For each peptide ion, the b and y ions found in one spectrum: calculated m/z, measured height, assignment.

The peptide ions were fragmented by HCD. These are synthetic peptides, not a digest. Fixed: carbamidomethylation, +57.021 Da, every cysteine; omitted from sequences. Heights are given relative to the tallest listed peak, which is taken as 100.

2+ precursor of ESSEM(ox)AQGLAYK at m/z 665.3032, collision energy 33
147.113 69 y1
217.082 48 b2
304.114 6 b3
310.176 76 y2
381.213 87 y3
449.229 18 y8²⁺
494.297 15 y4
513.750 4 y9²⁺
551.319 97 y5
557.266 5 y10²⁺
600.782 6 y11²⁺
679.377 43 y6
750.414 100 y7
897.450 52 y8
1026.492 16 y9
1113.525 17 y10

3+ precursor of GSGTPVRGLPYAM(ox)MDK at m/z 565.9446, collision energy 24
145.061 7 b2
147.113 1 y1
303.130 13 b4
413.233 8 b9²⁺
436.188 41 y7²⁺
461.759 3 b10²⁺
499.251 2 b6
540.216 5 y4
578.809 1 b12²⁺
599.291 1 y10²⁺
611.253 11 y5
648.826 1 y11²⁺
655.352 1 b7
697.352 100 y12²⁺
712.374 1 b8
747.876 5 y13²⁺
774.316 9 y6
776.387 33 y14²⁺
825.458 20 b9
871.369 30 y7

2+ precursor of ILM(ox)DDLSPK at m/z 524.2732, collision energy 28
147.113 2 y1
227.175 24 b2
244.166 14 y2
331.198 9 y3
374.211 4 b3
411.189 8 y7²⁺
444.282 8 y4
467.731 44 y8²⁺
489.238 1 b4
559.309 6 y5
604.265 3 b5
674.336 28 y6
717.349 1 b6
821.371 100 y7
934.455 33 y8

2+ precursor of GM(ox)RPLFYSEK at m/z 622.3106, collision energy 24
147.113 100 y1
205.064 5 b2
276.155 38 y2
361.165 31 b3
363.187 70 y3
441.221 9 b7²⁺
484.737 7 b8²⁺
520.282 6 y8²⁺
526.251 38 y4
549.258 9 b9²⁺
571.302 14 b5
593.800 9 y9²⁺
673.319 18 y5
718.370 36 b6
881.434 56 b7
883.456 45 y7
968.466 40 b8
1097.508 94 b9

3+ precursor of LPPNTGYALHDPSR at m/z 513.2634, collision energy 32
175.119 33 y1
211.144 21 b2
306.148 17 y5²⁺
359.204 92 y3
474.231 19 y4
508.251 12 y9²⁺
558.775 15 y10²⁺
611.290 30 y5
615.797 20 y11²⁺
664.323 100 y12²⁺
712.849 20 y13²⁺
724.374 14 y6
795.411 18 y7
814.409 12 b8
1116.543 14 y10

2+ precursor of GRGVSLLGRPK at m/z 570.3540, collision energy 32
147.113 12 y1
214.130 19 b2
244.166 18 y2
435.282 4 y8²⁺
448.775 100 b9²⁺
457.252 26 b5
463.793 4 y9²⁺
497.301 4 b10²⁺
683.420 11 b7
740.441 3 b8
770.488 18 y7
926.578 28 y9

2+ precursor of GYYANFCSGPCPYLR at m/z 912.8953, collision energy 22
175.119 30 y1
288.203 24 y2
384.155 45 b3
455.193 28 b4
548.319 69 y4
569.235 15 b5
685.803 9 y11²⁺
716.304 24 b6
721.321 21 y12²⁺
802.853 31 y13²⁺
805.403 50 y6
862.424 58 y7
876.334 10 b7
949.456 73 y8
963.367 8 b8
1109.487 100 y9
1256.555 52 y10
1277.471 17 b11
1370.598 46 y11
1441.635 21 y12
1537.588 8 b13
1650.672 7 b14

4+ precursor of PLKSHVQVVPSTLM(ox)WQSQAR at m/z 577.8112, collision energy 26
175.119 8 y1
211.144 7 b2
246.156 6 y2
295.156 3 y5²⁺
339.239 2 b3
374.215 7 y3
388.196 15 y6²⁺
395.732 3 b7²⁺
445.266 12 b8²⁺
461.247 74 y4
461.714 28 y7²⁺
494.801 38 b9²⁺
511.953 7 b14³⁺
518.256 3 y8²⁺
543.327 8 b10²⁺
586.843 11 b11²⁺
589.305 61 y5
637.367 54 b12²⁺
657.335 3 y17³⁺
660.822 4 y11²⁺
688.363 7 b18³⁺
693.909 51 b13²⁺
700.034 3 y18³⁺
759.890 4 y13²⁺
767.427 60 b14²⁺
775.385 100 y6
889.525 3 b8
922.420 31 y7
988.594 28 b9

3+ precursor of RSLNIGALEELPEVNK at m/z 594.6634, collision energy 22
147.113 3 y1
261.156 20 y2
292.679 2 b5²⁺
293.663 13 y5²⁺
321.190 11 b6²⁺
350.205 6 y6²⁺
356.709 23 b7²⁺
360.224 5 y3
413.251 21 b8²⁺
414.727 2 y7²⁺
471.267 8 b4
477.772 24 b9²⁺
479.248 6 y8²⁺
489.267 2 y4
535.790 13 y9²⁺
542.293 37 b10²⁺
584.352 7 b5
586.320 100 y5
598.835 12 b11²⁺
641.373 16 b6
699.404 23 y6
711.883 3 b13²⁺
712.410 65 b7
761.417 3 b14²⁺
769.925 2 y14²⁺
825.494 22 b8
828.446 31 y7
954.537 8 b9
957.489 24 y8
1070.573 3 y9
1083.579 17 b10
1141.610 2 y10
1196.663 4 b11
1198.631 2 y11

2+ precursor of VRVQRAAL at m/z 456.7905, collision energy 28
132.102 25 y1
203.139 16 y2
242.156 3 b4²⁺
256.177 17 b2
320.206 47 b5²⁺
329.206 4 y6²⁺
355.245 4 b3
355.725 14 b6²⁺
391.243 31 b7²⁺
407.256 13 y7²⁺
430.277 9 y4
483.304 7 b4
558.336 25 y5
657.404 100 y6

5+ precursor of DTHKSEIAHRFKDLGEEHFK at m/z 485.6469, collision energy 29
147.113 73 y1
216.124 22 y3²⁺
217.082 20 b2
280.645 22 y4²⁺
285.138 7 b5²⁺
294.181 35 y2
354.141 15 b3
373.677 16 y6²⁺
406.201 14 b7²⁺
430.219 30 y7²⁺
431.240 26 y3
469.246 11 y11³⁺
484.257 15 b12³⁺
514.932 74 y12³⁺
522.599 22 b13³⁺
538.611 100 y13³⁺
560.283 46 y4
560.294 46 b14³⁺
576.306 56 y14³⁺
619.320 20 y15³⁺
622.315 29 b16³⁺
625.314 15 y10²⁺
648.331 22 y16³⁺
665.329 22 b17³⁺
689.325 16 y5
698.310 14 b6
746.347 31 y6

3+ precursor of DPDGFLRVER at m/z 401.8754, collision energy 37
175.119 41 y1
213.087 11 b2
280.169 8 y4²⁺
304.162 9 y2
336.711 30 y5²⁺
403.230 22 y3
410.245 13 y6²⁺
438.756 100 y7²⁺
496.270 62 y8²⁺
544.796 3 y9²⁺

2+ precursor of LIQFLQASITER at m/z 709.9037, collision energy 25
175.119 9 y1
227.175 47 b2
304.162 8 y2
355.234 94 b3
402.714 4 y7²⁺
405.209 38 y3
459.256 4 y8²⁺
502.302 53 b4
518.293 19 y4
532.790 2 y9²⁺
596.820 79 y10²⁺
605.325 64 y5
615.386 28 b5
653.362 7 y11²⁺
676.362 80 y6
743.445 9 b6
804.421 100 y7
814.482 10 b7
901.514 3 b8
917.505 57 y8
1014.598 1 b9
1064.573 70 y9
1115.646 1 b10
1192.632 37 y10
1244.688 1 b11
1305.716 1 y11

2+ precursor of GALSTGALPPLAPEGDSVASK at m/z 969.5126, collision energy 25
147.113 1 y1
234.145 1 y2
242.150 2 b3
305.182 1 y3
329.182 1 b4
430.230 3 b5
487.251 1 b6
491.282 1 y5
558.288 13 b7
634.330 13 y13²⁺
663.331 1 y7
671.372 20 b8
690.872 1 y14²⁺
768.425 2 b9
805.425 1 y17²⁺
848.941 1 y18²⁺
889.426 11 y9
960.463 9 y10
978.562 1 b11
1049.599 3 b12
1073.547 1 y11
1170.600 5 y12
1267.653 100 y13
1380.737 6 y14
1451.774 1 y15
1508.796 3 y16
1609.843 1 y17